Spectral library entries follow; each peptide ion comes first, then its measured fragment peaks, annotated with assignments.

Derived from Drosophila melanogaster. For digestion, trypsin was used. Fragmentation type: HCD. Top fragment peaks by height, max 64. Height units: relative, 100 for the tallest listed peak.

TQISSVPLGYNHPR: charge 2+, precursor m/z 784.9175
110.072:5 = imm(H)
119.082:10
129.103:16
131.453:4
136.062:8
136.076:9 = imm(Y)
142.458:4
147.113:8
175.120:6 = y1
209.576:6
209.588:26
209.604:100
209.614:47
209.623:24
209.633:8
210.026:4
230.115:49 = b2
258.110:4
272.173:9 = y2
277.523:4
284.161:4 = int(SVP)
297.451:4
303.401:35
343.200:9 = b3
398.203:5
399.821:5
430.232:5 = b4
436.363:4
557.331:5
648.319:6
657.285:5
677.295:6
743.362:8 = y6
767.363:6
786.636:4
892.496:24
936.472:8 = y8-NH3
951.618:4
953.500:93 = y8
1053.576:5
1139.595:11 = y10
1226.636:25 = y11
1339.713:11 = y12
1481.496:5
1598.606:5
Probability correct: 99%

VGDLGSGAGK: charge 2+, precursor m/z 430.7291
102.056:9
104.054:58
110.072:8
120.082:3
127.087:3
129.067:10 = int(GA)
129.103:33 = a2
130.087:8 = y1-NH3
143.082:6
147.077:20
147.114:9 = y1
155.082:3
157.061:3
157.098:29 = b2
175.072:18
175.120:15
186.125:5 = y2-H2O
189.070:5
191.086:3
195.114:3
200.140:4
201.124:11 = int(DL-CO)
204.135:16 = y2
209.911:3
209.938:49
229.120:3 = int(DL)
240.135:3
244.167:4
249.146:16
258.146:3 = y3-NH3
262.938:4
272.125:54 = b3
275.173:8 = y3
286.140:3 = int(GDL)
288.103:5
303.179:4
303.397:16
315.205:6
332.194:13 = y4
340.202:3
341.183:3
343.161:3 = int(GDLG)
357.215:8
359.243:3
363.133:4
400.232:19
412.184:4
419.227:14 = y5
423.202:3
458.234:3 = y6-H2O
476.249:72 = y6
479.276:3
497.285:42
537.281:5
540.244:4
554.258:3
554.307:92
589.334:37 = y7
672.381:4
685.349:32
704.360:39 = y8
743.371:11 = y9-H2O
761.382:100 = y9
761.462:4
Probability correct: 99%